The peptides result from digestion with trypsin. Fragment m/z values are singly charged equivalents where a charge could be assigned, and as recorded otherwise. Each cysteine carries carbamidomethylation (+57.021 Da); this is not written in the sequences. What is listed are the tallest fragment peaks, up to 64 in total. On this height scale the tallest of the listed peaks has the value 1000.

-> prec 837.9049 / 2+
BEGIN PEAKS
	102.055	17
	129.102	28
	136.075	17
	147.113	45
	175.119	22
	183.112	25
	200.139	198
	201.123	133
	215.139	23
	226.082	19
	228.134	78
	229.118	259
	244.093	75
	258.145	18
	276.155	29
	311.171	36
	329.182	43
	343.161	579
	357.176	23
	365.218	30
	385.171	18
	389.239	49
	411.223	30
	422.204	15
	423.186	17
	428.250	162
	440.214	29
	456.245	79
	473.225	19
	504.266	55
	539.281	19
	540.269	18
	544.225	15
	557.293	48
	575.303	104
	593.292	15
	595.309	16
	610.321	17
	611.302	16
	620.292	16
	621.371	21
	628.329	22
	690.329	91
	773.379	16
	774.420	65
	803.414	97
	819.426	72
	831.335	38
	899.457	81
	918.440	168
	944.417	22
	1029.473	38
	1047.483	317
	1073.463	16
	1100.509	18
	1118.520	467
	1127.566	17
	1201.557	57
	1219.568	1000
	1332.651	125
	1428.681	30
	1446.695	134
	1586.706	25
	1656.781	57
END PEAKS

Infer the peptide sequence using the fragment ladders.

A precursor at m/z 837.9049 with charge 2+ means a neutral mass of 1673.795 Da.

From a start of water plus a proton (19.018), the y ions read from the C-terminal end:
y1 147.113: +128.095 = K
y2 276.155: +129.042 = E
y3 389.239: +113.084 = L/I
y4 504.266: +115.027 = D
y5 575.303: +71.037 = A
y6 690.329: +115.026 = D
y7 803.414: +113.085 = L/I
y8 918.440: +115.026 = D
y9 1047.483: +129.043 = E
y10 1118.520: +71.037 = A
y11 1219.568: +101.048 = T
y12 1332.651: +113.083 = L/I
y13 1446.695: +114.044 = N
Beyond the last y ion, up to the whole peptide (MH+): 228.11 = a gap, perhaps D + L/I, or E + V, or M + P

Beginning at a proton (1.007), read the b ions from the N-terminus:
b2 229.118: +228.111 = a gap, perhaps D + L/I, or E + V, or M + P
b3 343.161: +114.043 = N
b4 456.245: +113.084 = L/I
b5 557.293: +101.048 = T
b6 628.329: +71.036 = A
b(n) 1100.509: +472.180 = residues not identified by this step

From these steps alone: [228.111]NLTAEDLDADLEK. Leu and Ile weigh the same, so both are written L.

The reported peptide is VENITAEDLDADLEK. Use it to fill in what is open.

228.111 = VE (calculated 228.111)
Calculated mass 1673.800 Da; observed 1673.795 Da.

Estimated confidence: high
Ions assigned: 147.113: y1, 276.155: y2, 389.239: y3, 504.266: y4, 575.303: y5, 690.329: y6, 803.414: y7, 918.440: y8, 1047.483: y9, 1118.520: y10, 1219.568: y11, 1332.651: y12, 1446.695: y13, 229.118: b2, 343.161: b3, 456.245: b4, 557.293: b5, 628.329: b6, 1100.509: b10, 129.102: y1-H2O, 258.145: y2-H2O, 1029.473: y9-H2O, 1201.557: y11-H2O, 1428.681: y13-H2O, 539.281: b5-H2O, 540.269: b5-NH3, 610.321: b6-H2O, 611.302: b6-NH3, 201.123: a2, 428.250: a4, 200.139: int(NI-CO), 215.139: int(IT), 226.082: int(EN-H2O), 228.134: int(NI), 244.093: int(EN), 311.171: int(NIT-H2O), 329.182: int(NIT), 357.176: int(ENI), 102.055: imm(E)